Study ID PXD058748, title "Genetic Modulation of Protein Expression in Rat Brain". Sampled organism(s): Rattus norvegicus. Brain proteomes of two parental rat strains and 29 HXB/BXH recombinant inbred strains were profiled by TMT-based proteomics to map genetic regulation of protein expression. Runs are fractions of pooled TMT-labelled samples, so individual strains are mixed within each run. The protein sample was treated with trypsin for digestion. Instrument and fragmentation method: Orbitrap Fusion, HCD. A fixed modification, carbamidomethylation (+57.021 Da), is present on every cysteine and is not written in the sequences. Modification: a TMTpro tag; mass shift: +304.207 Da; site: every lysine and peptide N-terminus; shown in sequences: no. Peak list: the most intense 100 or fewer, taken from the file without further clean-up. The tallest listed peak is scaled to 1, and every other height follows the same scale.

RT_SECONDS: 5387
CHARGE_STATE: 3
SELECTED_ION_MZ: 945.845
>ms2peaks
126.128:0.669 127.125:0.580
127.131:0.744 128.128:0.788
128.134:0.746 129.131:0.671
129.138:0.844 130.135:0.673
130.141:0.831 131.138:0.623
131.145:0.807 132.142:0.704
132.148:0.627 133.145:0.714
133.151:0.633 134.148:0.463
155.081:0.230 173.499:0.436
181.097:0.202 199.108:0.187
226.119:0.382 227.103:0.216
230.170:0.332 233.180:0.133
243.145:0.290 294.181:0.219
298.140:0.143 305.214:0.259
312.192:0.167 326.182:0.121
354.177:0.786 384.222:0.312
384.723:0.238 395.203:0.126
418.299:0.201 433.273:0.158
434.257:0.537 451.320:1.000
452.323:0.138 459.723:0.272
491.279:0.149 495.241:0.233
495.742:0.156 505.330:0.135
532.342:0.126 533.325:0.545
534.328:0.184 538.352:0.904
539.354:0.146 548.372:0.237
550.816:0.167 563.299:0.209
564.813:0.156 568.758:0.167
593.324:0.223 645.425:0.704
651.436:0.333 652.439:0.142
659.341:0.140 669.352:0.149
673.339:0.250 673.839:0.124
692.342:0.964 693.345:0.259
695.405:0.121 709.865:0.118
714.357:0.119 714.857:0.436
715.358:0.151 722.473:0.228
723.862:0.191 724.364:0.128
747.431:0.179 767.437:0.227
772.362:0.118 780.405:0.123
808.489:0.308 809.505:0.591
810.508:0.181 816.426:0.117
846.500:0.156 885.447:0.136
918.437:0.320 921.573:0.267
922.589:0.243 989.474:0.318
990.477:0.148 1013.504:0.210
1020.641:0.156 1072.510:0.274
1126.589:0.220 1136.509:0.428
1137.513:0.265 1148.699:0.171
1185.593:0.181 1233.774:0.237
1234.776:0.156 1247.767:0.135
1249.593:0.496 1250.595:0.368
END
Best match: EEEPEAM(+15.99)LPGAQPTLISAISK (confidence 99%)
Elemental formula: C112[13C]14H209N25[15N]4O41S | Matched intensity: 67% | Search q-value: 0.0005 | From protein: Fatty acid synthase (Fasn, P12785) | Protein's organism: Rattus norvegicus | Order not shown by the fragments: P4-E5, P9-Q12, P13-L15
Assigned peaks: 451.320 y1 +K, 538.352 y2 +S, 651.436 y3 +I, 722.473 y4 +A, 809.505 y5 +S, 922.589 y6 +I, 1233.774 y9 +PTL, 434.257 b1 +E, 563.299 b2 +E, 692.342 b3 +E, 918.437 b5 +PE, 989.474 b6 +A, 1136.509 b7 +M(+15.99), 1249.593 b8 +L, 1072.510 b7-CH4SO, 1185.593 b8-CH4SO, 226.119 int PGA, 294.181 int PTL-H2O, 298.140 int PEA, 312.192 int PTL, 354.177 int PGAQ, 305.214 tag ion, 126.128 reporter ion, 127.125 reporter ion, 127.131 reporter ion, 128.128 reporter ion, 128.134 reporter ion, 129.131 reporter ion, 129.138 reporter ion, 130.135 reporter ion, 130.141 reporter ion, 131.138 reporter ion, 131.145 reporter ion, 132.142 reporter ion, 132.148 reporter ion, 133.145 reporter ion, 133.151 reporter ion, 134.148 reporter ion, 452.323 y1 iso1, 539.354 y2 iso1, 652.439 y3 iso1, 693.345 b3 iso1, 810.508 y5 iso1, 990.477 b6 iso1, 1137.513 b7 iso1, 1234.776 y9 iso1, 1250.595 b8 iso1